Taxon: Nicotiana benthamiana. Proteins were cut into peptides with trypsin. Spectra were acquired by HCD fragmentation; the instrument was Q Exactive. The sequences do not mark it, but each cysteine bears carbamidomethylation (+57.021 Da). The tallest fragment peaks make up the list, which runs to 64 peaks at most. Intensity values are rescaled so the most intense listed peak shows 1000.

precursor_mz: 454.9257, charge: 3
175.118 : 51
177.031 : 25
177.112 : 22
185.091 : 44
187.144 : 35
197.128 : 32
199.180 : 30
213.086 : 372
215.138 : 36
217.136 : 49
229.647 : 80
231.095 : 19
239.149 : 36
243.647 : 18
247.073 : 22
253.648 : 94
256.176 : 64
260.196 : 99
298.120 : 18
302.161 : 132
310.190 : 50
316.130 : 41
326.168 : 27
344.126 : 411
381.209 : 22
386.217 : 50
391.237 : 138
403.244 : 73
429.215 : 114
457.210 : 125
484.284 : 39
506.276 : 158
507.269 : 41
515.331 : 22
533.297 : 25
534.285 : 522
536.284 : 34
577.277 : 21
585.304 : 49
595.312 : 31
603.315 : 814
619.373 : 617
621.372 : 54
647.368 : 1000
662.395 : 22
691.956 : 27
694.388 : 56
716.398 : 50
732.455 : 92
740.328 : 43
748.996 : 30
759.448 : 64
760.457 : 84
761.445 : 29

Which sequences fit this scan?
VRFMIIPDMLK
Conf.: secure, 99%

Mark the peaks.
647.37 (b5), 603.32 (y5), 619.37 (a5), 534.29 (b4), 344.13 (internal-PDM), 213.09 (internal-PD), 391.24 (y3), 302.16 (y5++), 457.21 (internal-IPDM), 260.20 (y2), 732.46 (a6), 760.46 (b6), 403.24 (b3), 256.18 (b2), 386.22 (b3-NH3), 716.40 (y6), 585.30 (y5-H2O), 185.09 (internal-PD-CO), 239.15 (b2-NH3), 326.17 (internal-IPD), 247.07 (internal-DM)

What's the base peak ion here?
m/z 647.368 is b5: the first 5 residues (VRFMI), charge 1+.

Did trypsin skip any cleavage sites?
The count is 1, after R2.

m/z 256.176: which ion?
m/z: 256.176 | Ion: b2 | Description: the first 2 residues (VR), charge 1+